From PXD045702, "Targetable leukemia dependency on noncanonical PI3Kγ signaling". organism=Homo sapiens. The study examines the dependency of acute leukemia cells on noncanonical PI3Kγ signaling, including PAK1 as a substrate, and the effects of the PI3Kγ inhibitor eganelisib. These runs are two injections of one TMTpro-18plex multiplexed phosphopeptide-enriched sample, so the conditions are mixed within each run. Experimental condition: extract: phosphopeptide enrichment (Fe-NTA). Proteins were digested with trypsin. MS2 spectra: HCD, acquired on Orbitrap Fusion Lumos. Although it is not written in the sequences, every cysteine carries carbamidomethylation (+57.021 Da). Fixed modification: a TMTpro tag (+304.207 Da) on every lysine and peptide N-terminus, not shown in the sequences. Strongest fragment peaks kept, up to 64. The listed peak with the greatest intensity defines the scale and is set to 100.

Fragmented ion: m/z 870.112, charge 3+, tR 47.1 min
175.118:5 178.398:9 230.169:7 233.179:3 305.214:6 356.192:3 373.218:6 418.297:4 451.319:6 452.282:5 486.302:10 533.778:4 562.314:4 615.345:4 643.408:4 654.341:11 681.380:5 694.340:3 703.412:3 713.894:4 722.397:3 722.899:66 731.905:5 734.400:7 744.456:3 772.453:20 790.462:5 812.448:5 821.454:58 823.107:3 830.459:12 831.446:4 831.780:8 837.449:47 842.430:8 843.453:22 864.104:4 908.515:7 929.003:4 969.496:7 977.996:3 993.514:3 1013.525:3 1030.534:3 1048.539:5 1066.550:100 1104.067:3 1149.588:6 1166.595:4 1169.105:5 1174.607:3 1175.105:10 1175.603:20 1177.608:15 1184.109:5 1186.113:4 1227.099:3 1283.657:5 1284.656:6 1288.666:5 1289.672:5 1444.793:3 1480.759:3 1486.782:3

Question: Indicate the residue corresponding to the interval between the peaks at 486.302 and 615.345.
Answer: A gap of 129.043 fits glutamate (E), residue mass 129.043.

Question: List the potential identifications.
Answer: {"FSDSTSKT[Phospho]PPQEELPTR": 0.98}

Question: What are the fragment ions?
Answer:
175.118: y1
305.214: whole tag
356.192: y3-NH3
373.218: y3
452.282: b1
486.302: y4
533.778: y9++
615.345: y5
654.341: b3
681.380: b7++
694.340: int. PPQEEL
722.899: b8-H3PO4++
837.449: parent-H3PO4+++
864.104: parent-H2O+++
929.003: y14-H3PO4++
969.496: y8
977.996: y14++
1048.539: y9-H2O
1066.550: y9
1149.588: y10-H3PO4
1444.793: b8-H3PO4

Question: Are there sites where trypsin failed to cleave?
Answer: 1 skipped, after K7.

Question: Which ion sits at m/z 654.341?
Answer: The signal at m/z 654.341 is annotated b3: the first 3 residues (FSD), charge 1+.